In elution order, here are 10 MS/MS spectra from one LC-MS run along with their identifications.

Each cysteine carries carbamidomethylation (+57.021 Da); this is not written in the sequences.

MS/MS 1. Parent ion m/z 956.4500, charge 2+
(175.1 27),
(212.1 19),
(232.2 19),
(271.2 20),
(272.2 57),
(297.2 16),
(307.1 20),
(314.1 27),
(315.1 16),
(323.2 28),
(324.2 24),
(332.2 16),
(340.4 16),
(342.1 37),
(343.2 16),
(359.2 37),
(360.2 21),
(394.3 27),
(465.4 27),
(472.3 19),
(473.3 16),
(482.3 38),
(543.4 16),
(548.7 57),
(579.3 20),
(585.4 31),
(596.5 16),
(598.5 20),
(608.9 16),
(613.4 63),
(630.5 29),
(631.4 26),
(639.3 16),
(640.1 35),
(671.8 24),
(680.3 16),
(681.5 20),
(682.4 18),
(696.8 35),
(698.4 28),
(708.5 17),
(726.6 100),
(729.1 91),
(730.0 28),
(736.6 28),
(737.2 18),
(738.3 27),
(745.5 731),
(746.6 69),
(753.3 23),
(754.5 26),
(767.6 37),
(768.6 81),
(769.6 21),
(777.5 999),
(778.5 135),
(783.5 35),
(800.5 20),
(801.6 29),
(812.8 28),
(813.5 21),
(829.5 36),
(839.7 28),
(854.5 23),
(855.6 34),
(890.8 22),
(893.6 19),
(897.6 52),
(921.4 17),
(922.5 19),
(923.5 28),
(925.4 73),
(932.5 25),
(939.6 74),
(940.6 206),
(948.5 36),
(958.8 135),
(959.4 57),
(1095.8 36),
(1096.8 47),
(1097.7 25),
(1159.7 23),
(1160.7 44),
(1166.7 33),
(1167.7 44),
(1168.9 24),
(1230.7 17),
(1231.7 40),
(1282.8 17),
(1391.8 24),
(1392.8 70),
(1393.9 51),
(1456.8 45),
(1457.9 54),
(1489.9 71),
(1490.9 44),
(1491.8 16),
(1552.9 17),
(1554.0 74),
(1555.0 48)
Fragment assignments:
| m/z | ion |
|---|---|
| 175.1 | y1 |
| 271.2 | b4-H2O |
| 272.2 | y2 |
| 359.2 | y3 |
| 472.3 | y4 |
| 613.4 | y6-NH3 |
| 630.5 | y6 |
| 753.3 | b9 |
| 767.6 | y7 |
| 854.5 | y8 |
| 940.6 | b11-NH3 |
| 1159.7 | y11 |
Peptide call: GSGSAPPQAGM(ox)TSHSALSPR
How sure: high, 99%
Also possible: none in contention

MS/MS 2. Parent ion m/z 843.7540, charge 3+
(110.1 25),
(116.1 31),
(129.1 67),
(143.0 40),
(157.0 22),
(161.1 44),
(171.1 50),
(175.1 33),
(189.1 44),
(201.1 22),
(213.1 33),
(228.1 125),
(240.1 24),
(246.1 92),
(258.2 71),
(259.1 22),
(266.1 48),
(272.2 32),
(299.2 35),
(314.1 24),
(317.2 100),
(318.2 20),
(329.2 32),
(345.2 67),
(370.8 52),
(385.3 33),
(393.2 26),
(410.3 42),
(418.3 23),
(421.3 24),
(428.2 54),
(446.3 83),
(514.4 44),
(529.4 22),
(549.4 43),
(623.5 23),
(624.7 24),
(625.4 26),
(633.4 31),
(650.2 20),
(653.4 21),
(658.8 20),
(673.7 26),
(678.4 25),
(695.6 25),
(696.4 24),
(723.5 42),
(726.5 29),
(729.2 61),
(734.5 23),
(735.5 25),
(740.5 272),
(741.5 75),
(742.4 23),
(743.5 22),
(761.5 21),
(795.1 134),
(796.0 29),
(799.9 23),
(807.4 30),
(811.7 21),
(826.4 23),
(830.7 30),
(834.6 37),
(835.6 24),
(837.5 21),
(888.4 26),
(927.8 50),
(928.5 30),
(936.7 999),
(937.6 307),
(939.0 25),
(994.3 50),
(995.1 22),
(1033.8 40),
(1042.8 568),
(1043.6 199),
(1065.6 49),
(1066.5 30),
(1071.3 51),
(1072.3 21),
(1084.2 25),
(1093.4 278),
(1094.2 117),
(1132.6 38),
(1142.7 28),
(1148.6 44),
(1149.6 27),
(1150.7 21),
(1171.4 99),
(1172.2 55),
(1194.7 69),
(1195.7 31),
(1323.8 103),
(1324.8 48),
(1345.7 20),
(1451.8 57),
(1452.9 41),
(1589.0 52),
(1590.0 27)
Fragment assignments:
| m/z | ion |
|---|---|
| 110.1 | immonium H |
| 171.1 | b2-H2O |
| 175.1 | y1 |
| 189.1 | b2 |
| 228.1 | b3-H2O |
| 246.1 | b3 |
| 317.2 | a4 |
| 345.2 | b4 |
| 385.3 | y3 |
| 446.3 | b5 |
| 514.4 | y4 |
| 625.4 | y5-H2O |
| 726.5 | y12^2+ |
| 740.5 | y6 |
| 741.5 | y6 isotope |
| 795.1 | y13^2+ |
| 936.7 | y16^2+ or y8 |
| 994.3 | y17^2+ |
| 1042.8 | y18^2+ |
| 1065.6 | y9 |
| 1066.5 | y9 isotope |
| 1093.4 | y19^2+ |
| 1142.7 | y20^2+ |
| 1171.4 | y21^2+ |
| 1194.7 | y10 |
| 1195.7 | y10 isotope |
| 1323.8 | y11 |
| 1324.8 | y11 isotope |
| 1451.8 | y12 |
| 1452.9 | y12 isotope |
| 1589.0 | y13 |
| 1590.0 | y13 isotope |
Peptide call: STGVTPDPSVHKEEEPVPEELPR
How sure: high, 99%
Also possible: none in contention

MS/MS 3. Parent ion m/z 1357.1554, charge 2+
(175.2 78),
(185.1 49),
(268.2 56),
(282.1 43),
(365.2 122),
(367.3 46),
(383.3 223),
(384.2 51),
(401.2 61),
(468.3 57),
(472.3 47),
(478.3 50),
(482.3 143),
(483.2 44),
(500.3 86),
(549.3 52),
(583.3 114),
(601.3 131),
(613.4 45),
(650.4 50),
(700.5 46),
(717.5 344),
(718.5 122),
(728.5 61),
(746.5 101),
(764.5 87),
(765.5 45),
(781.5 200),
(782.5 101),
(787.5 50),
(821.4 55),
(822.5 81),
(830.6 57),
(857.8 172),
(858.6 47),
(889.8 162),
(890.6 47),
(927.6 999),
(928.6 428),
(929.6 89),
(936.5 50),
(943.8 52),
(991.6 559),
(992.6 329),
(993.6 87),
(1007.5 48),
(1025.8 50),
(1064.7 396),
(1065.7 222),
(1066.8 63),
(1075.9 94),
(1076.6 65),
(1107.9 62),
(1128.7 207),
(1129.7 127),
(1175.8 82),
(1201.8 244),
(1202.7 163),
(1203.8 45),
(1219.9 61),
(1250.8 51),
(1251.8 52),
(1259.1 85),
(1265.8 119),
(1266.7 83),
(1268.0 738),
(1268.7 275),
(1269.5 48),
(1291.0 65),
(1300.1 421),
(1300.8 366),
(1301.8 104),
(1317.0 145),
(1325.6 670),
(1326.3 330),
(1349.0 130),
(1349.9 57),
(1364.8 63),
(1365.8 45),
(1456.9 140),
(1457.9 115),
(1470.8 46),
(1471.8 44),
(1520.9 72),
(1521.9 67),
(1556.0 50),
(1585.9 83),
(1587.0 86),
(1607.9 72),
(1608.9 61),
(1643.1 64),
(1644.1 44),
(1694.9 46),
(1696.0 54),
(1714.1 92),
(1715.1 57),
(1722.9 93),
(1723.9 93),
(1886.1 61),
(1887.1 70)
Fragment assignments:
| m/z | ion |
|---|---|
| 175.2 | y1 |
| 185.1 | a2 |
| 282.1 | b3-H2O |
| 383.3 | b4-H2O |
| 384.2 | b4-H2O isotope |
| 401.2 | b4 |
| 468.3 | y3-NH3 |
| 472.3 | a5 |
| 482.3 | b5-H2O |
| 483.2 | b5-H2O isotope |
| 500.3 | b5 |
| 583.3 | b6-H2O |
| 601.3 | b6 |
| 613.4 | y5 |
| 746.5 | b7-H2O |
| 764.5 | b7 |
| 765.5 | b7 isotope |
| 781.5 | y7 |
| 782.5 | y7 isotope |
| 821.4 | b8 |
| 889.8 | y17^2+ |
| 936.5 | b9 |
| 991.6 | y9 |
| 992.6 | y9 isotope |
| 1007.5 | b10 |
| 1076.6 | b11-H2O |
| 1107.9 | y21^2+ |
| 1128.7 | y10 |
| 1129.7 | y10 isotope |
| 1250.8 | b13 |
| 1265.8 | y11 |
| 1266.7 | y11 isotope |
| 1300.1 | y25^2+ |
| 1364.8 | y12 |
| 1365.8 | y12 isotope |
| 1520.9 | y14 |
| 1521.9 | y14 isotope |
| 1585.9 | b16 |
| 1587.0 | b16 isotope |
| 1694.9 | a17 |
| 1722.9 | b17 |
| 1723.9 | b17 isotope |
Peptide call: DPSTVTYGDASVGVVHHPLPAAGM(ox)YR
How sure: high, 99%
Also possible: none in contention

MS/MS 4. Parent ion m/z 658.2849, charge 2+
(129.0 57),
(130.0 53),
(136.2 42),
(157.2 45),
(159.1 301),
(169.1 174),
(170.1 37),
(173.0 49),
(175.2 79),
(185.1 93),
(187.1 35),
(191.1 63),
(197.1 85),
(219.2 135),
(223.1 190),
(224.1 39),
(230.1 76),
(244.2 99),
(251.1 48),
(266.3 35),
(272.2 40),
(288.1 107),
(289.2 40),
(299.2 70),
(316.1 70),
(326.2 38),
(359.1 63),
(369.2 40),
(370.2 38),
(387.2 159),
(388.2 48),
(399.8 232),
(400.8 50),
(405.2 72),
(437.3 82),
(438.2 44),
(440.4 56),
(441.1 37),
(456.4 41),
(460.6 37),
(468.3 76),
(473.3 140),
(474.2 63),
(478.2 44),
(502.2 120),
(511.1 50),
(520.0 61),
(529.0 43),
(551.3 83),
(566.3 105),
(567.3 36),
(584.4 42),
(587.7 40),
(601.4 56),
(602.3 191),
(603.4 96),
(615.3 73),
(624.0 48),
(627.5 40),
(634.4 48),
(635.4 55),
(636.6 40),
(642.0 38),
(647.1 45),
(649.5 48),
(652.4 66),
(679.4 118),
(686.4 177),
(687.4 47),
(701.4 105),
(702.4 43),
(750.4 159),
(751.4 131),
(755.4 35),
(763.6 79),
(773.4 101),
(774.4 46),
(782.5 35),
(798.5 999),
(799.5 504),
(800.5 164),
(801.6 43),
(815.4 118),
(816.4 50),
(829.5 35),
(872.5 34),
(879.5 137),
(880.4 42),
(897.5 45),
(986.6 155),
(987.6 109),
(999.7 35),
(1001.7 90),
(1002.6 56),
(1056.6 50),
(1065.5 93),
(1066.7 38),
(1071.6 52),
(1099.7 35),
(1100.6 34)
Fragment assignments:
| m/z | ion |
|---|---|
| 136.2 | immonium Y |
| 157.2 | y1-H2O |
| 159.1 | immonium W |
| 175.2 | y1 |
| 223.1 | a2 |
| 251.1 | b2 |
| 437.3 | b3 |
| 566.3 | y4 or b4 |
| 679.4 | y5 |
| 750.4 | y6 or b6 |
| 879.5 | y7 |
| 880.4 | y7 isotope |
| 1065.5 | y8 |
| 1066.7 | y8 isotope |
Peptide call: SYWEALDEM(ox)R
How sure: fairly high, 90%
Also possible: none in contention

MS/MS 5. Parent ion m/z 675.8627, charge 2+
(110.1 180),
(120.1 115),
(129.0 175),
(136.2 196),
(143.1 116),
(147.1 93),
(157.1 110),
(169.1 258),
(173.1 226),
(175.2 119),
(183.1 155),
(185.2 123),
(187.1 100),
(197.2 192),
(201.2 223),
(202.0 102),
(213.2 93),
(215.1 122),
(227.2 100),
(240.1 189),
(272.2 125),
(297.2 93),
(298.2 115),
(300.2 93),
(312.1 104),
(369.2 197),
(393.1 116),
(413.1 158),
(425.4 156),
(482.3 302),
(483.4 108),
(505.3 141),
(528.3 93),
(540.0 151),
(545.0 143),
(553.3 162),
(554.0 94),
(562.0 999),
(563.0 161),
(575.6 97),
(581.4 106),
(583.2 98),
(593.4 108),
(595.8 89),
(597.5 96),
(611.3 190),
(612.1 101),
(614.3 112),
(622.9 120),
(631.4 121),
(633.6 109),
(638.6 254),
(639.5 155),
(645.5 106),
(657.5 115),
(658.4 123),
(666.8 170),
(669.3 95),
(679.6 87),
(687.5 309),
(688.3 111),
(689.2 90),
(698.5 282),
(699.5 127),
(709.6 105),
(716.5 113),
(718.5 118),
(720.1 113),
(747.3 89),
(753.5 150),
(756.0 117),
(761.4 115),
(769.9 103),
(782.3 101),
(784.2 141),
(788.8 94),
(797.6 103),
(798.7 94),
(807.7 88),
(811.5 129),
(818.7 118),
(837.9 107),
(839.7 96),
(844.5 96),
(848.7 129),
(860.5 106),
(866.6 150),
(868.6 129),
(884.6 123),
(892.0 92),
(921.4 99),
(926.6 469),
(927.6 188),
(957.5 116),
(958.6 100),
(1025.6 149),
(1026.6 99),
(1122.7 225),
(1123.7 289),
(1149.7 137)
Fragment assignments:
| m/z | ion |
|---|---|
| 110.1 | immonium H |
| 175.2 | y1 |
| 201.2 | a2 |
| 425.4 | b4 or y3 |
| 562.0 | y9^2+ |
| 593.4 | y4-H2O |
| 698.5 | y5 |
| 699.5 | y5 isotope |
| 811.5 | y6 |
| 926.6 | y7 |
| 927.6 | y7 isotope |
| 1025.6 | y8 |
| 1026.6 | y8 isotope |
| 1122.7 | y9 |
Peptide call: EVPVDLSWHIR
How sure: high, 99%
Also possible: none in contention

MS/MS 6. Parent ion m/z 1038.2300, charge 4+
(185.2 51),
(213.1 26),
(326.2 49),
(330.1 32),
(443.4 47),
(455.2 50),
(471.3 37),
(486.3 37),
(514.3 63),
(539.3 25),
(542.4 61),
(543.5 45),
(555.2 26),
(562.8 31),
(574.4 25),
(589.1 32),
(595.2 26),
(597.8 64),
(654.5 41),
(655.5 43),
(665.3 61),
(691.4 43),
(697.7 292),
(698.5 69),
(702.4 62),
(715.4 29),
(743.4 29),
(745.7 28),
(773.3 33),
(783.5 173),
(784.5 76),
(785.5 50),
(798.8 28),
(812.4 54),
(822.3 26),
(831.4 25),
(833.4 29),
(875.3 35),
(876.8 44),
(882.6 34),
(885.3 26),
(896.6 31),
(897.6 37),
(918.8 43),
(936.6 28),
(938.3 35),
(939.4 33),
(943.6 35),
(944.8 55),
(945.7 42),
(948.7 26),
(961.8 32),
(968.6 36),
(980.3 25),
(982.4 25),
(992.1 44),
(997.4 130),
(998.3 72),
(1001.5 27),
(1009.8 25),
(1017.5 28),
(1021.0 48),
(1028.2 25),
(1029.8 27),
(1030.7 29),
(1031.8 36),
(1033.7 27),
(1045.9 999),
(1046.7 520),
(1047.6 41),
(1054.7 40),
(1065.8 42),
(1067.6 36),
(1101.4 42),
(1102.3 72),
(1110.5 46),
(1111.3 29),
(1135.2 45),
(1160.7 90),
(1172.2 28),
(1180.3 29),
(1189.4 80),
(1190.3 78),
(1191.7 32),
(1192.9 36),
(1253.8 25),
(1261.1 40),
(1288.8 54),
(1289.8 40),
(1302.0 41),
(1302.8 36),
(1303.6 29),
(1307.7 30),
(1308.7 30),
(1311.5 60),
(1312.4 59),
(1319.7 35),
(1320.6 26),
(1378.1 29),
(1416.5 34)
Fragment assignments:
| m/z | ion |
|---|---|
| 213.1 | b2 |
| 471.3 | b4 |
| 542.4 | b5 |
| 655.5 | b6 |
| 697.7 | y19^3+ |
| 783.5 | y6 |
| 784.5 | y6 isotope |
| 896.6 | y7 |
| 943.6 | b8 |
| 997.4 | y18^2+ |
| 1030.7 | b9 |
| 1045.9 | y19^2+ |
| 1054.7 | y9 |
| 1160.7 | y21^2+ |
| 1189.4 | y22^2+ |
| 1191.7 | y10 |
| 1288.8 | y11 |
| 1289.8 | y11 isotope |
| 1319.7 | b11 |
| 1320.6 | b11 isotope |
Peptide call: VIEEALCQSECPLDEGTEPPSSVCSSPHSALPHLNFR
How sure: high, 99%
Also possible: none in contention

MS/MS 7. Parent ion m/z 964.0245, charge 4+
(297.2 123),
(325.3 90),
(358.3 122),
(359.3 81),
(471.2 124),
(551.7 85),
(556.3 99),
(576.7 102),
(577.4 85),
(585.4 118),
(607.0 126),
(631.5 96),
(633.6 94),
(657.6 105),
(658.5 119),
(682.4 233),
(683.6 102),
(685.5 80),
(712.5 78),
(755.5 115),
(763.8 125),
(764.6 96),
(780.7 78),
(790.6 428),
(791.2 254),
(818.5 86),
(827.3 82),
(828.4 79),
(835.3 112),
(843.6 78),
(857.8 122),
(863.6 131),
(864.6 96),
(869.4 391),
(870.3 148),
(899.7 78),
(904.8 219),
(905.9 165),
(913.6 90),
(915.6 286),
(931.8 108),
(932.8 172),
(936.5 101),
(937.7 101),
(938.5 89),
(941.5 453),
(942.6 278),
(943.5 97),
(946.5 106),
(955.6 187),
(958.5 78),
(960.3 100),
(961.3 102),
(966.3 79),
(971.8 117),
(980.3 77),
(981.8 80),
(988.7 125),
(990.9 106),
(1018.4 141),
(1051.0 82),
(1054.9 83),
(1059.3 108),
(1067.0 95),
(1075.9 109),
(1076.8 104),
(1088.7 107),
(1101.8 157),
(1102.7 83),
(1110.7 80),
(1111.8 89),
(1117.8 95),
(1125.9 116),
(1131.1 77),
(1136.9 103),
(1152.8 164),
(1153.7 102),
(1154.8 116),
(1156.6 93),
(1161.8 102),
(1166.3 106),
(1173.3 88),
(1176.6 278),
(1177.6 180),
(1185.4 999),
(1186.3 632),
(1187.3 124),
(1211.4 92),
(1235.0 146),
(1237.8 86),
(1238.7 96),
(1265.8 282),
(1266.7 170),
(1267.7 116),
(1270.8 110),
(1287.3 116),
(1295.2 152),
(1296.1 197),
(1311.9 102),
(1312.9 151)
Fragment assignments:
| m/z | ion |
|---|---|
| 556.3 | b6 |
| 585.4 | y5 |
| 633.6 | b14^2+ |
| 682.4 | y6 |
| 683.6 | y6 isotope |
| 869.4 | y16^2+ |
| 941.5 | b10 |
| 942.6 | b10 isotope |
| 1018.4 | y19^2+ |
| 1059.3 | b23^2+ |
| 1101.8 | y10 |
| 1102.7 | y10 isotope |
| 1125.9 | y21^2+ |
| 1152.8 | b13 |
| 1153.7 | b13 isotope |
| 1265.8 | b14 |
| 1266.7 | b14 isotope |
| 1295.2 | y25^2+ |
| 1311.9 | y12 |
Peptide call: AGDRGVSQGLPGGLPVAATNNLAPLSQPLPHNAPPVEIK
How sure: fairly high, 90%
Also possible: none in contention

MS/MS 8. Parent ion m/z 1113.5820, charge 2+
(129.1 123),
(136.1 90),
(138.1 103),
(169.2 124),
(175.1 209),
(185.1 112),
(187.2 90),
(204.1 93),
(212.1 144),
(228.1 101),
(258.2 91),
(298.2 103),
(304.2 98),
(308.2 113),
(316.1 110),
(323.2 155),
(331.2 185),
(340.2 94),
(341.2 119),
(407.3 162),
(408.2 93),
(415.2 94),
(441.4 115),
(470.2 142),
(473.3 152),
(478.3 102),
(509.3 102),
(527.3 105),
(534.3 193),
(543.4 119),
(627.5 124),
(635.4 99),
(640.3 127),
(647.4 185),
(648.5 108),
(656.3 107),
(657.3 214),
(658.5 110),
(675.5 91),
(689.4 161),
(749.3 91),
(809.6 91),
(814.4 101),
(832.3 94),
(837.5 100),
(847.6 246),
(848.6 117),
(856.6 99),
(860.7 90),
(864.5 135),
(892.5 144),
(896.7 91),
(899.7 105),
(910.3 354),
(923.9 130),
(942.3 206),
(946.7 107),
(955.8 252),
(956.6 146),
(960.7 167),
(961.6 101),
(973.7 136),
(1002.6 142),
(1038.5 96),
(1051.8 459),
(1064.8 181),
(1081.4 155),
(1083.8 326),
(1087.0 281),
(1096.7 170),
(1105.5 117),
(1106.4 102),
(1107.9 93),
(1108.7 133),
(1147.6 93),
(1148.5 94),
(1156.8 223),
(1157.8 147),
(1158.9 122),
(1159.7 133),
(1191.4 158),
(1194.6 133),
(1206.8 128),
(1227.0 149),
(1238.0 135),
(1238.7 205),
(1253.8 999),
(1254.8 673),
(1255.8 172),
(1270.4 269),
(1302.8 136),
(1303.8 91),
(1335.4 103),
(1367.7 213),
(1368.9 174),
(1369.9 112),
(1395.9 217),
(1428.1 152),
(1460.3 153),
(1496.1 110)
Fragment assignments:
| m/z | ion |
|---|---|
| 175.1 | y1 |
| 228.1 | b3-H2O |
| 509.3 | b6-H2O |
| 527.3 | b6 |
| 534.3 | y5 |
| 627.5 | y12^2+ |
| 647.4 | y6 |
| 847.6 | y8 |
| 848.6 | y8 isotope |
| 955.8 | y18^2+ |
| 960.7 | y9 |
| 961.6 | y9 isotope |
| 973.7 | b10 |
| 1156.8 | y11 |
| 1157.8 | y11 isotope |
| 1253.8 | y12 |
| 1254.8 | y12 isotope |
| 1367.7 | y13 |
| 1368.9 | y13 isotope |
Peptide call: SASAPLGM(ox)QNPPVLSILGNSTR
How sure: high, 99%
Also possible: none in contention

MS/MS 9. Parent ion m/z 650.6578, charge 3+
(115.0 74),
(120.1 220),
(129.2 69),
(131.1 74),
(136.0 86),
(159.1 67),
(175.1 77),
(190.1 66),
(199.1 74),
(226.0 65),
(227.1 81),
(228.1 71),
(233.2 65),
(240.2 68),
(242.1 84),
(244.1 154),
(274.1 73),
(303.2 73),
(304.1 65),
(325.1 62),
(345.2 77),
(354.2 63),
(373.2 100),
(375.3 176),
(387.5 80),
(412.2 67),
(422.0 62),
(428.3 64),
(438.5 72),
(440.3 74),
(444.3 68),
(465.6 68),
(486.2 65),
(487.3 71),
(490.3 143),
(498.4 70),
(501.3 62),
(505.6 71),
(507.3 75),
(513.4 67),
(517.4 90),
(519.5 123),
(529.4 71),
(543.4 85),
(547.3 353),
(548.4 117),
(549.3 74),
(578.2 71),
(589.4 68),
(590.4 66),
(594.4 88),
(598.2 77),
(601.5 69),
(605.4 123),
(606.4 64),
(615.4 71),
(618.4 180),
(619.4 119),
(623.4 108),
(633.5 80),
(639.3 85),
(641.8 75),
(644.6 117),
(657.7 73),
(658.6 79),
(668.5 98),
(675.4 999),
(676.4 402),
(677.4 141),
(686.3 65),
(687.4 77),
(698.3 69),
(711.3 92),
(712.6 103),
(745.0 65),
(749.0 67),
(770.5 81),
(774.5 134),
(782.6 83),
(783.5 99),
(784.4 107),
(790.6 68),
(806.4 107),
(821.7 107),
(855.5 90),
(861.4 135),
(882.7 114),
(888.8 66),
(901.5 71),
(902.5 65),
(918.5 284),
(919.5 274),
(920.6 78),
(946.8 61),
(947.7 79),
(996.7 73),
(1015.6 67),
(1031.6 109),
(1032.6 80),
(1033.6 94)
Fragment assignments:
| m/z | ion |
|---|---|
| 115.0 | b2 |
| 120.1 | immonium F |
| 175.1 | y1 |
| 244.1 | b3 |
| 373.2 | b4-H2O |
| 375.3 | y3 |
| 490.3 | y4 |
| 547.3 | y5 or b6 |
| 618.4 | y6 or b7 |
| 623.4 | y13^2+ |
| 675.4 | y7 |
| 676.4 | y7 isotope |
| 687.4 | b8-H2O |
| 774.5 | y8 |
| 861.4 | y9 |
| 918.5 | y10 or y19^2+ |
| 1031.6 | y11 |
Peptide call: GGEFGVASDVLGSVGAGDLSR
How sure: high, 99%
Also possible: none in contention

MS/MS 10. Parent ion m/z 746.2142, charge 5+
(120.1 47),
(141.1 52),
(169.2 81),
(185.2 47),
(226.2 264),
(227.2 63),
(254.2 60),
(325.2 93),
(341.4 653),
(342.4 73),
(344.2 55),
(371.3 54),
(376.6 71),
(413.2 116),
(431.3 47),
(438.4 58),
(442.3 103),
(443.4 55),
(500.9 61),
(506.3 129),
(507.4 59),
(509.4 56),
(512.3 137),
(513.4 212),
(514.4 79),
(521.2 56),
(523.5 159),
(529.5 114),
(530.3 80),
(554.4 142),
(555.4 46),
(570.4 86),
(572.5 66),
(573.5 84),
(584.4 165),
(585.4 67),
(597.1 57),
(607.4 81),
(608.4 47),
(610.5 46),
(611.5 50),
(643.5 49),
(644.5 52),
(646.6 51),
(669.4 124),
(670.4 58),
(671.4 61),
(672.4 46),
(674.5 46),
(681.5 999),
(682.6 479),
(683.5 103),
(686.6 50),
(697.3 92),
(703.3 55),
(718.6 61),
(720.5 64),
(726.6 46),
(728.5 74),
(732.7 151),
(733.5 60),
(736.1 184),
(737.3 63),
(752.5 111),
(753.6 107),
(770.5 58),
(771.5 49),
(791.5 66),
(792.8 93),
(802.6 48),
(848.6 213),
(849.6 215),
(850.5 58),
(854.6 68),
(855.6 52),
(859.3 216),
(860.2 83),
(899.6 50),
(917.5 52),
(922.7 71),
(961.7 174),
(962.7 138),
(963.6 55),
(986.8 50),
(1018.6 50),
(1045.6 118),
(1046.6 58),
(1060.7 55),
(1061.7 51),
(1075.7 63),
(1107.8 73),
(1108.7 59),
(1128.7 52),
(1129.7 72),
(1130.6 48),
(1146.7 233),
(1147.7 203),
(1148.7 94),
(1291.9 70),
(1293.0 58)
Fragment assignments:
| m/z | ion |
|---|---|
| 120.1 | immonium F |
| 185.2 | a2 |
| 341.4 | b3 or y7^2+ |
| 371.3 | y3 |
| 442.3 | b4 or y4 |
| 513.4 | y5 |
| 514.4 | y5 isotope |
| 570.4 | b5 |
| 584.4 | y6 |
| 585.4 | y6 isotope |
| 669.4 | b6 |
| 670.4 | b6 isotope |
| 681.5 | y7 |
| 682.6 | y7 isotope |
| 736.1 | b14^2+ |
| 752.5 | y8 |
| 770.5 | b7 |
| 848.6 | y9-NH3 |
| 899.6 | b8-H2O |
| 917.5 | b8 |
| 922.7 | y10 |
| 1018.6 | b9 |
| 1075.7 | b10 |
| 1146.7 | b11 |
| 1147.7 | b11 isotope |
Peptide call: DPQTQVTFTGAPQVLATPQPLHAPLPVGLAPAAAPVR
How sure: fairly high, 90%
Also possible: none in contention

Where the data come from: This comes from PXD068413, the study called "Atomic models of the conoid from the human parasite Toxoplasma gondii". The sample was sourced from Toxoplasma gondii. The digestion used trypsin. These spectra were measured on Orbitrap Eclipse. Low-resolution MS/MS; allow 0.5 m/z on fragment masses.